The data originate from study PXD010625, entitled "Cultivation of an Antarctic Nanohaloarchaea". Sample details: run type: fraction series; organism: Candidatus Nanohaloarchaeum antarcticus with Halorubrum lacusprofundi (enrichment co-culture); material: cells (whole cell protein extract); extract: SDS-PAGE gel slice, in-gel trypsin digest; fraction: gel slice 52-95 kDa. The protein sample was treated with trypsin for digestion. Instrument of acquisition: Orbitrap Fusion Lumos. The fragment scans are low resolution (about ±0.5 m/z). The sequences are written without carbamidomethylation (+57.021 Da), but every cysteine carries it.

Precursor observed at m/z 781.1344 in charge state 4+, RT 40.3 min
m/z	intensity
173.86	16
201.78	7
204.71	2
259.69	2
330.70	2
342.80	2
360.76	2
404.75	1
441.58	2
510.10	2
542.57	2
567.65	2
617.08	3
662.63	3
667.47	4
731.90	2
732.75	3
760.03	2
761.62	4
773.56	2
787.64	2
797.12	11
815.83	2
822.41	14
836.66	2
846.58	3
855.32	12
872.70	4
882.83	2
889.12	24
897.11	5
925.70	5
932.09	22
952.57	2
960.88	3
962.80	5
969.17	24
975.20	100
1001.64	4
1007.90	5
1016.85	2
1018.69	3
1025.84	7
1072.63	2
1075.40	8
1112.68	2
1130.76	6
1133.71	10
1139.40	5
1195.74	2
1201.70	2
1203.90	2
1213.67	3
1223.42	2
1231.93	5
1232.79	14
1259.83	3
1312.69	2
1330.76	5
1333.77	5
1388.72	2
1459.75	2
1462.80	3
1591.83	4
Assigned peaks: 761.62: y7 | 1018.69: y9 +EK | 1133.71: y10 +D | 1232.79: y11 +V | 617.08: y11^2+ | 1333.77: y12 +T | 667.47: y12^2+ | 1462.80: y13 +E | 1591.83: y14 +E | 1025.84: y18^2+ | 1075.40: y19^2+ +V | 1139.40: y20^2+ +K | 1007.90: y27^3+ | 1072.63: b10 | 1201.70: b11 +E | 1330.76: b12 +E | 1001.64: y9-17
Likeliest peptide: TVEETVGEKVEETVEETVDEKVEETVGK
Probability: 99%
Monoisotopic mass: 3120.5085 Da
Mass error: -0.0 ppm
Explained intensity: 21%
Residues the ladder does not order: V2-E8, T13-V14, E20-K21, V22-K28